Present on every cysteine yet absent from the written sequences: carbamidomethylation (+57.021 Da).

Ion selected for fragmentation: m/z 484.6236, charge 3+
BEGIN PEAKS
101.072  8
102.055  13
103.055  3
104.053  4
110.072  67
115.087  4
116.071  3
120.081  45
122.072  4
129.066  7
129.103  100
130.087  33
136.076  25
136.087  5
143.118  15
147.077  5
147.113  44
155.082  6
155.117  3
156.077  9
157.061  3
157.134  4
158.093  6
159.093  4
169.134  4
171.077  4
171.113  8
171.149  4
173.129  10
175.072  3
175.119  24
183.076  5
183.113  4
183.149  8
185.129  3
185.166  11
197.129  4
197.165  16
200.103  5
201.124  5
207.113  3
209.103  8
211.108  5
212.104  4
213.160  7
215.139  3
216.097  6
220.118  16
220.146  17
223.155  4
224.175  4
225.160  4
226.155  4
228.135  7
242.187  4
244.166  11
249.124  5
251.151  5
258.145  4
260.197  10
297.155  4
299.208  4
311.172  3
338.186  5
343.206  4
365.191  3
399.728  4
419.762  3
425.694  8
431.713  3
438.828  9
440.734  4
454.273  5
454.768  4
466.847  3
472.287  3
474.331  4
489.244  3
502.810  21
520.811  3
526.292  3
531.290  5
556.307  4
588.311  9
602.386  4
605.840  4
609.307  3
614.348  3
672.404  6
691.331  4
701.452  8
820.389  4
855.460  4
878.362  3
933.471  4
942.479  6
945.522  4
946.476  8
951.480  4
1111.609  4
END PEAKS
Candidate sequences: {"KIVSDAHVQTLLK": "99%"}
Formula: C65H114N18O19
Calculated monoisotopic mass: 1450.8508 Da
Error: -1.2 ppm
From protein: Glideosome-associated connector (PF3D7_1361800, A0A5K1K8J3)
Observed mass: 1450.849 Da
Fragment annotation: 147.11: y1+ +K, 260.20: y2+ +L, 474.33: y4+ +TL, 602.39: y5+ +Q, 701.45: y6+ +V, 419.76: y7++ +H, 1111.61: y10+ +SDA, 556.31: y10++, 605.84: y11++ +V, 242.19: b2+ +KI, 614.35: b6+, 129.10: y1-H2O+, 130.09: y1-NH3+, 224.18: b2-H2O+, 225.16: b2-NH3+, 526.29: b5-NH3+, 531.29: b10-H2O++, 365.19: int(HVQ), 101.07: immonium Q, 110.07: immonium H

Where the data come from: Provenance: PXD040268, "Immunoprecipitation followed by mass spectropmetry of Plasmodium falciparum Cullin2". The biological material was derived from Plasmodium falciparum 3D7. Conditions of this sample: material: asexual blood-stage parasites (saponin-isolated); genotype: PfCullin-2-cDDHA knock-in (HA-tagged); treatment: bait PfCullin-2-HA; extract: anti-HA immunoprecipitate. enzyme=trypsin. The peptide ions were fragmented by HCD; the mass spectrometer was Q Exactive HF.